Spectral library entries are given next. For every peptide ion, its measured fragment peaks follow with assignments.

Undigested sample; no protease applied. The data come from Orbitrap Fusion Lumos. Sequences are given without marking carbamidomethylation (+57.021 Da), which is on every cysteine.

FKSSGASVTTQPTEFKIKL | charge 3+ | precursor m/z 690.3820
• (101.070,394) [imm(Q)]
• (129.101,3049)
• (133.086,1577)
• (136.075,315)
• (157.133,1691)
• (173.127,269)
• (177.111,344)
• (185.128,1239)
• (201.122,306)
• (230.112,341)
• (239.153,590)
• (260.195,753) [y2]
• (272.160,526)
• (276.169,1092) [b2]
• (283.174,294)
• (327.200,2098)
• (353.216,306)
• (363.201,303) [b3]
• (367.232,562)
• (422.747,291)
• (424.218,450) [b9-H2O 2+]
• (433.223,279) [b9 2+]
• (435.216,337)
• (465.735,660)
• (471.217,383)
• (474.741,483) [b10-H2O 2+]
• (475.220,292) [int. PTEF]
• (492.259,305)
• (501.375,445) [y4]
• (526.777,465)
• (527.276,692)
• (569.240,1461)
• (578.292,309) [b6]
• (603.312,657) [int. PTEFK]
• (648.444,285) [y5]
• (665.321,583) [b7]
• (668.306,1571)
• (716.393,1324) [int. PTEFKI]
• (764.391,1555) [b8]
• (781.393,1042)
• (844.491,1005)
• (847.428,748) [b9-H2O]
• (865.440,712) [b9]
• (868.421,4482)
• (878.533,603) [y7]
• (888.975,281) [y17-NH3 2+]
• (898.177,324)
• (922.453,309)
• (945.508,293)
• (948.477,755) [b10-H2O]
• (957.575,464) [y8-H2O]
• (966.489,801) [b10]
• (975.584,9224) [y8]
• (1008.463,324)
• (1052.543,10000)
• (1069.481,309)
• (1076.525,399) [b11-H2O]
• (1085.619,649) [y9-H2O]
• (1094.539,639) [b11]
• (1204.689,519) [y10]
• (1305.730,549) [y11]
• (1681.384,297)
• (1793.963,2225) [y17]
• (1945.789,371)
How sure: 99%

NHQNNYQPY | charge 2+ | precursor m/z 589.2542
• (110.071,154) [imm(H)]
• (129.102,1649)
• (136.076,1309) [imm(Y)]
• (165.054,201)
• (180.076,150)
• (182.081,821) [y1]
• (201.123,492)
• (209.092,218)
• (233.128,139)
• (235.082,161) [b2-NH3]
• (237.123,199)
• (252.108,1016) [b2]
• (265.118,129)
• (279.133,10000) [y2]
• (282.119,136)
• (284.132,139)
• (355.137,233)
• (357.150,162) [int. QNN]
• (363.140,130) [b3-NH3]
• (363.650,220)
• (380.166,845) [b3]
• (389.181,236) [y3-H2O]
• (432.177,167)
• (477.183,164) [b4-NH3]
• (494.209,733) [b4]
• (503.188,183)
• (520.214,150) [int. QNNY]
• (563.229,170)
• (565.250,289)
• (580.265,185)
• (591.226,369) [b5-NH3]
• (608.252,2649) [b5]
• (630.262,144)
• (648.271,315)
• (657.276,142)
• (658.316,148)
• (672.330,159)
• (723.314,712)
• (724.440,130)
• (726.294,328)
• (737.261,184)
• (743.319,1024) [a6]
• (754.289,1100) [b6-NH3]
• (771.315,3914) [b6]
• (785.335,156)
• (788.342,1320)
• (795.391,657)
• (796.300,184)
• (821.377,5054)
• (823.386,311)
• (831.311,194)
• (854.353,253)
• (864.336,150)
• (865.325,638)
• (866.423,220)
• (871.378,957) [a7]
• (881.363,178) [b7-H2O]
• (882.347,2524) [b7-NH3]
• (893.420,205)
• (894.421,1404)
• (899.373,5488) [b7]
• (949.465,1270)
• (997.467,174)
• (1177.580,1292)
How sure: 99%